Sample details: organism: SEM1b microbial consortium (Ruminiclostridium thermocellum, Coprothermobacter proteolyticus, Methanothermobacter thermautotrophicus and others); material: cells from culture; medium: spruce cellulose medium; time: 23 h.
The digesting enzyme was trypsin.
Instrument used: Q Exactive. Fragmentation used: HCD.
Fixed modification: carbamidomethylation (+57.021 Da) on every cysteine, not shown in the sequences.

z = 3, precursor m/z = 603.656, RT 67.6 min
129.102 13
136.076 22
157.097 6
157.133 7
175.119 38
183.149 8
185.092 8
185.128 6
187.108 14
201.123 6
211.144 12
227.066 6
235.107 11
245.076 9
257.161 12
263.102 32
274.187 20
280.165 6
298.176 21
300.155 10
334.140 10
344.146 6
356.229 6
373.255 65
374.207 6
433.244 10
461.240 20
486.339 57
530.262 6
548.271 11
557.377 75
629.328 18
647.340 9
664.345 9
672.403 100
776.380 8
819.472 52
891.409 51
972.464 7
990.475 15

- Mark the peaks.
  Imm-Y at 136.08 | a2 at 157.10 | internal AI-CO at 157.13 | y1 at 175.12 | internal PL-CO at 183.15 | b2 at 185.09 | internal AI at 185.13 | internal SV at 187.11 | internal PL at 211.14 | internal ED-H2O at 227.07 | internal FN(+0.98)-CO at 235.11 | internal ED at 245.08 | y2-NH3 at 257.16 | internal FN(+0.98) at 263.10 | y2 at 274.19 | b3-H2O at 280.17 | b3 at 298.18 | internal N(+0.98)AI at 300.16 | internal FN(+0.98)A at 334.14 | internal VED at 344.15 | y3-NH3 at 356.23 | y3 at 373.26 | internal PLY at 374.21 | a4 at 433.24 | b4 at 461.24 | y4 at 486.34 | b5-H2O at 530.26 | b5 at 548.27 | y5 at 557.38 | b6-H2O at 629.33 | b6 at 647.34 | y6 at 672.40 | b7 at 776.38 | y7 at 819.47 | b8 at 891.41 | b9-H2O at 972.46 | b9 at 990.48

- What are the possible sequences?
  - SPLYSVEDVFN(+0.98)AIVVR | 99%

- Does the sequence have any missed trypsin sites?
  None.

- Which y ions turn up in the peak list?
  y1, y2, y3, y4, y5, y6 and y7.